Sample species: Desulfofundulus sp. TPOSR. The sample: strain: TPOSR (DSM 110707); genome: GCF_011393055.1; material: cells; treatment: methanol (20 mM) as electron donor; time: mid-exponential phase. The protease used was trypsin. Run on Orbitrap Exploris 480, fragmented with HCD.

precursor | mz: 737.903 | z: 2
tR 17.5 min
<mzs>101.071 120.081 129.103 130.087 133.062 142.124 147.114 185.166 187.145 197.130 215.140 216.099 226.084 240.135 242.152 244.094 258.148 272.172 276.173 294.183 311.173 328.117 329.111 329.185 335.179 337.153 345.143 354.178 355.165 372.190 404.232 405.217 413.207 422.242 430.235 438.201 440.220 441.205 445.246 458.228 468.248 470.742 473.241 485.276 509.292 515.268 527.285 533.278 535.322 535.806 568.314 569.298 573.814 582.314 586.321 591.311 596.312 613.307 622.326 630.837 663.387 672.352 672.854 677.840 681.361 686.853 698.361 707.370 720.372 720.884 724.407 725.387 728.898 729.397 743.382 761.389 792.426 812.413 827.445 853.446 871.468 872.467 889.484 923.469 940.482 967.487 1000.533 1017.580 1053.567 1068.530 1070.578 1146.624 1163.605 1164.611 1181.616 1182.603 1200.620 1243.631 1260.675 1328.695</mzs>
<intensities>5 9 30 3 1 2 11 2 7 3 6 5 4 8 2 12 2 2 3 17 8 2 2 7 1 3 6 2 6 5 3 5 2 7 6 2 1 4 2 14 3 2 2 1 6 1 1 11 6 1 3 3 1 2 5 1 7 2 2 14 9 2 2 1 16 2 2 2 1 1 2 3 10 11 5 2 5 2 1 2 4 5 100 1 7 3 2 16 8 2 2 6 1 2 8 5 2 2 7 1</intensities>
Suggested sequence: LTNEKPEGALQFK 0.99
Elemental formula: C66H107N17O21; Calculated monoisotopic mass: 1473.7827 Da; Measured neutral mass: 1473.791 Da; Specificity: one end was not made by the enzyme; Order taken from the database: G8-A9
Fragment matches: {"889.484": "y8", "129.103": "y1-18", "294.183": "y2", "1017.580": "y9", "681.361": "y12^2+", "458.228": "b4", "630.837": "y11^2+", "244.094": "int NE", "147.114": "y1", "729.397": "precursor-17^2+", "728.898": "precursor-18^2+", "120.081": "Imm-F", "663.387": "y6", "240.135": "int EK-18", "311.173": "b3-18", "1181.616": "b11", "1053.567": "b10", "1260.675": "y11", "187.145": "a2", "329.185": "b3", "940.482": "b9", "422.242": "y3", "596.312": "int PEGALQ", "345.143": "int TNE", "355.165": "int PEGA", "215.140": "b2", "430.235": "a4", "509.292": "y9^2+", "1146.624": "y10", "535.322": "y4", "216.099": "int TN", "872.467": "y8-17", "405.217": "y3-17", "372.190": "int NEK", "586.321": "b5", "101.071": "Imm-Q", "792.426": "y7", "226.084": "int NE-18", "871.468": "y8-18", "441.205": "b4-17", "569.298": "b5-17", "404.232": "y3-18", "130.087": "y1-17", "468.248": "int PEGAL", "197.130": "b2-18", "276.173": "y2-18", "568.314": "b5-18", "622.326": "y11-17^2+", "242.152": "int LQ", "812.413": "b7", "354.178": "int NEK-18", "672.854": "y12-17^2+", "258.148": "int EK", "672.352": "y12-18^2+", "473.241": "int TNEK", "445.246": "y8^2+", "1243.631": "y11-17", "470.742": "b9^2+", "582.314": "b11-18^2+", "1328.695": "b12", "591.311": "b11^2+", "527.285": "b10^2+", "573.814": "y10^2+", "440.220": "b4-18", "1163.605": "b11-18"}